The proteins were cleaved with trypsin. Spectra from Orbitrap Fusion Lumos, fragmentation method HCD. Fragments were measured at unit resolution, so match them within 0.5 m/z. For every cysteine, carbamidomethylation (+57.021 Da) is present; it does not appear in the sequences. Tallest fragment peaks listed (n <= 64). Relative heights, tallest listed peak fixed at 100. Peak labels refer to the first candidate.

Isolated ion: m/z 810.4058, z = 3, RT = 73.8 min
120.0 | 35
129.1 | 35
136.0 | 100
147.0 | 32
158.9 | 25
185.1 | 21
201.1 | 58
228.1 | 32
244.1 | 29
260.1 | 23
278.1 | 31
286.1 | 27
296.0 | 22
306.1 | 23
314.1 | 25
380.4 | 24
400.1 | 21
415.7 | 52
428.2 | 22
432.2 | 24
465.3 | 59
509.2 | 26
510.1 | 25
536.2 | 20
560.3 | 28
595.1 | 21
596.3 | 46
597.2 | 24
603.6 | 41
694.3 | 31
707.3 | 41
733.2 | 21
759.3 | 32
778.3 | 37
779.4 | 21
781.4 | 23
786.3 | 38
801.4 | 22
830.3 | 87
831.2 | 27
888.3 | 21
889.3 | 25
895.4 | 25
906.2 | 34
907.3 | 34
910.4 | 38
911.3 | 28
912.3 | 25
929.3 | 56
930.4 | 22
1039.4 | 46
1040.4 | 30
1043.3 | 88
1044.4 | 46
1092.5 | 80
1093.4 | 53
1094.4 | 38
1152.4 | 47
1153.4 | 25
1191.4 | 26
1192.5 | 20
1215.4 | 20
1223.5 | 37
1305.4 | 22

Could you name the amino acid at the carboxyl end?
K (lysine).

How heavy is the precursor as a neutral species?
2428.196 Da, calculated as (m/z − 1.00728) × 3.

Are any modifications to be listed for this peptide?
No, none to report.

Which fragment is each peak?
147.0 is y1, 260.1 is y2, 536.2 is y4, 694.3 is y6, 781.4 is y7, 910.4 is y8, 1039.4 is y9, 1152.4 is y10, 1223.5 is y11, 120.0 is b2++, 296.0 is b3, 596.3 is b6, 759.3 is b7, 380.4 is b7++, 830.3 is b8, 415.7 is b8++, 929.3 is b9, 465.3 is b9++, 1043.3 is b10, 603.6 is b11++, 595.1 is b11-NH3++ or b11-H2O++, 888.3 is b17-NH3++ or b17-H2O++, 136.0 is imm. Y, 597.2 is b6 iso1, 831.2 is b8 iso1, 930.4 is b9 iso1, 1040.4 is y9 iso1, 1044.4 is b10 iso1, 1153.4 is y10 iso1

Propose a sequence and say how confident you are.
HTGSNVYAVNYALEESGTYILK - firm, 99%